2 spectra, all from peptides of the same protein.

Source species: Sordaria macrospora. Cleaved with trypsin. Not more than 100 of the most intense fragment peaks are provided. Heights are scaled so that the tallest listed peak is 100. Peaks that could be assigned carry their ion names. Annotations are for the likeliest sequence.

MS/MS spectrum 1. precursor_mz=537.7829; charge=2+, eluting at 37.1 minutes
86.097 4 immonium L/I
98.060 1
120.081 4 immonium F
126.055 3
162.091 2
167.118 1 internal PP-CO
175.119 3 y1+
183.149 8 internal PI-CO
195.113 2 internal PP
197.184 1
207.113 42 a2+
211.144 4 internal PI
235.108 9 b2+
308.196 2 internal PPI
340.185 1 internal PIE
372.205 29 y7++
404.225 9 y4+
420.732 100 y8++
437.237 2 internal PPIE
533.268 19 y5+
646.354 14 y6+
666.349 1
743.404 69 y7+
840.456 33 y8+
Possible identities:
1. SFPPIESAAR: 0.99

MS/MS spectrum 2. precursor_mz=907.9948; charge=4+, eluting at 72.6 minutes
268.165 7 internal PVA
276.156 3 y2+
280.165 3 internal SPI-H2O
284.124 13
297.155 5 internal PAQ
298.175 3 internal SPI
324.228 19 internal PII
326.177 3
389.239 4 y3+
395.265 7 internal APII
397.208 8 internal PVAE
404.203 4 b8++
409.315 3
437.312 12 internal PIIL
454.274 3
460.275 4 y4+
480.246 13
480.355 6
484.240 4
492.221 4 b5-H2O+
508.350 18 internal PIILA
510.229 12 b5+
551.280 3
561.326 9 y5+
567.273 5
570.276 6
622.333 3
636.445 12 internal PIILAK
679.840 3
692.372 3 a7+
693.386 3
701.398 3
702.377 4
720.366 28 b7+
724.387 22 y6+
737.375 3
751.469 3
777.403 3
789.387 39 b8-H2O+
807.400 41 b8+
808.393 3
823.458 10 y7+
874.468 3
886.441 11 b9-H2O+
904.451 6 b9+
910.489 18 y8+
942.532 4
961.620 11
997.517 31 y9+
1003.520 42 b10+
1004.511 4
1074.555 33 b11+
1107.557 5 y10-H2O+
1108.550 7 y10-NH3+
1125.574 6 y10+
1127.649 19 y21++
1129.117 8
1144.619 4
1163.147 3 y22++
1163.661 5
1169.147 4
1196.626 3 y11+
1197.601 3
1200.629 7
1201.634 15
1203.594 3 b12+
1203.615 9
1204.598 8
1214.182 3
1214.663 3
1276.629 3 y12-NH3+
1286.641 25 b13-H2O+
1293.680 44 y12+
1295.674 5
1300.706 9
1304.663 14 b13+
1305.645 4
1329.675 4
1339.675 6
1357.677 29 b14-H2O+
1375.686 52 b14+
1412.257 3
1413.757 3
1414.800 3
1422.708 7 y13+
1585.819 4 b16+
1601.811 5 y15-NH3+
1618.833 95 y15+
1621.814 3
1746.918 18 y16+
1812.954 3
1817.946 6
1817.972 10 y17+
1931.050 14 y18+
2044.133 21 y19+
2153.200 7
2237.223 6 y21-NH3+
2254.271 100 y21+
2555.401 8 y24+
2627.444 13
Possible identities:
1. HTSPSPISPVAETAPIILAKPVEPAQSSVYTALEK: 0.99

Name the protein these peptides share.
glucosamine-6-phosphate deaminase (SMACR_03835, A0A8S8ZHP8).

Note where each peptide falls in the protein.
HTSPSPISPVAETAPIILAKPVEPAQSSVYTALEK (300-334), SFPPIESAAR (355-364).

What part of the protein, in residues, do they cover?
In residues: 45 of 429, or 10%.